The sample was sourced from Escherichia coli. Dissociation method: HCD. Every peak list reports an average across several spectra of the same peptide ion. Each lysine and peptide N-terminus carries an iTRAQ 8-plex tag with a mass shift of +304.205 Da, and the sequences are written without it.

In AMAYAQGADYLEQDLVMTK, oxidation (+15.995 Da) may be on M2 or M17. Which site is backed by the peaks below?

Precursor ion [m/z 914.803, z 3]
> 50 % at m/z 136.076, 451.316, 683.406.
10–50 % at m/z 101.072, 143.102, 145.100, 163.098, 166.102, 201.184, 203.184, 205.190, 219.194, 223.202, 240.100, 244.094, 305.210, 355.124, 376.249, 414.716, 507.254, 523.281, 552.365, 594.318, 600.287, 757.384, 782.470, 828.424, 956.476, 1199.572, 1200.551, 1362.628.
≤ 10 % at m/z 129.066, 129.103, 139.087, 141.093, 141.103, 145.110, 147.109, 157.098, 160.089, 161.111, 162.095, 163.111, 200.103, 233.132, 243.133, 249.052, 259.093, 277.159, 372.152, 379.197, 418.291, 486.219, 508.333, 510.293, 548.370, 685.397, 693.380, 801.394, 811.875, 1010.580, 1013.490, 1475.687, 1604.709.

The modification is assigned to M2: AM(ox)AYAQGADYLEQDLVMTK. What is seen for y3 at 683.406, b4 at 757.384 and b9 at 1199.572 fits M2 and does not fit M17.

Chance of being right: 0.99
Peak identities:
451.316: y1
552.365: y2
683.406: y3
782.470: y4
1010.580: y6
376.249: b1
523.281: b2
594.318: b3
757.384: b4
828.424: b5
956.476: b6
1013.490: b7
1199.572: b9
1362.628: b10
1475.687: b11
693.380: b4-CH4SO
129.066: internal GA
200.103: internal AQ
243.133: internal LE
244.094: internal QD
372.152: internal QGAD
486.219: internal LEQD
101.072: imm(Q)
136.076: imm(Y)
305.210: tag ion